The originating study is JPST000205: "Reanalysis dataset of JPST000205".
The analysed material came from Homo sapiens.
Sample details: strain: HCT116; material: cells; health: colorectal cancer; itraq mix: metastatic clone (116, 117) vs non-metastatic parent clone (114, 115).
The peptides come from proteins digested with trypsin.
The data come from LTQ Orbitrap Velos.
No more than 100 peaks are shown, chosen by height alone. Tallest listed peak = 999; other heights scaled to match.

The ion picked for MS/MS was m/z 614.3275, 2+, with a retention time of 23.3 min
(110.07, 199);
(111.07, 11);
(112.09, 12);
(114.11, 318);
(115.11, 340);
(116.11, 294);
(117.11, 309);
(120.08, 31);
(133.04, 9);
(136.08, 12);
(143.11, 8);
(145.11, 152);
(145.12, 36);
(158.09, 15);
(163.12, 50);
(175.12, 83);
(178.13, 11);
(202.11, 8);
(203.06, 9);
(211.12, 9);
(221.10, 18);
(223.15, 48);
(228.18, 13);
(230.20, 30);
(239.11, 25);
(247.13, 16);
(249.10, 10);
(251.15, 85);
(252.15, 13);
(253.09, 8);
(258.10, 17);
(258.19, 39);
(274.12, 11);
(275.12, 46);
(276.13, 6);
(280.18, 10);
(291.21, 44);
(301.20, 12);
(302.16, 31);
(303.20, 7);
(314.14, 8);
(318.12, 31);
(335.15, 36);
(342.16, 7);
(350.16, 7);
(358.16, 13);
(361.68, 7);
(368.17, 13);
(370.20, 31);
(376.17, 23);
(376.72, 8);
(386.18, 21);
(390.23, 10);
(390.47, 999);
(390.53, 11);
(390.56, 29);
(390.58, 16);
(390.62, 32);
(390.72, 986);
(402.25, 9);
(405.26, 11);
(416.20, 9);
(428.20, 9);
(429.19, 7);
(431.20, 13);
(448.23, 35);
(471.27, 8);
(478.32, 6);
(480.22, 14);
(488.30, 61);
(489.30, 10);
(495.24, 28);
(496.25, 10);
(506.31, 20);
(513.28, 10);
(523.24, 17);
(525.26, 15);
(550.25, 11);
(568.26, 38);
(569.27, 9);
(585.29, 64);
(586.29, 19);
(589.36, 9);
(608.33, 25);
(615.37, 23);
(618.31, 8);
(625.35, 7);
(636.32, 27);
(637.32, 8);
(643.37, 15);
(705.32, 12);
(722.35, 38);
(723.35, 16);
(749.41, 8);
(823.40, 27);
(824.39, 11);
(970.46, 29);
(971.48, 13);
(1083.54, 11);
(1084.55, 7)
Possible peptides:
  (+144.10)-IFTHHLC(+57.02)R: firm, 99%
Modifications: an iTRAQ 4-plex tag on the N-terminus and carbamidomethylation on C7
Chemical formula: C52[13C]3H86N17[15N]O12S
Precursor mass error: -4.9 ppm
Explained intensity: 51%
Bonds covered: 7 of 7
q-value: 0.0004
Order not fixed by the main ion series: none
What each peak is:
m/z 115.11: tag reporter
m/z 114.11: tag reporter
m/z 117.11: tag reporter
m/z 116.11: tag reporter
m/z 110.07: imm(H)
m/z 145.11: tag ion
m/z 251.15: internal HL
m/z 175.12: y1
m/z 585.29: y4
m/z 488.30: b3-H2O
m/z 223.15: internal HL-CO
m/z 275.12: internal HH
m/z 258.19: b1
m/z 722.35: y5
m/z 568.26: y4-NH3
m/z 335.15: y2
m/z 448.23: y3
m/z 120.08: imm(F)
m/z 318.12: y2-NH3
m/z 230.20: a1
m/z 970.46: y7
m/z 823.40: y6
m/z 239.11: internal TH
m/z 615.37: a4
m/z 376.17: internal THH
m/z 386.18: internal FTH
m/z 506.31: b3
m/z 586.29: y4 isotope
m/z 221.10: internal TH-H2O
m/z 523.24: internal FTHH
m/z 723.35: y5 isotope
m/z 247.13: internal HH-CO
m/z 643.37: b4
m/z 158.09: y1-NH3
m/z 358.16: internal THH-H2O
m/z 431.20: y3-NH3
m/z 368.17: internal FTH-H2O
m/z 252.15: internal HL isotope
m/z 705.32: y5-NH3
m/z 112.09: imm(R-NH3)
m/z 111.07: imm(H) isotope
m/z 274.12: internal LC(+57.02)
m/z 824.39: y6 isotope
m/z 405.26: b2
m/z 489.30: b3-H2O isotope
m/z 133.04: imm(C(cam))
m/z 569.27: y4-NH3 isotope
m/z 211.12: internal TH-CO
m/z 625.35: b4-H2O
m/z 361.68: y5++
m/z 478.32: a3
m/z 276.13: internal HH isotope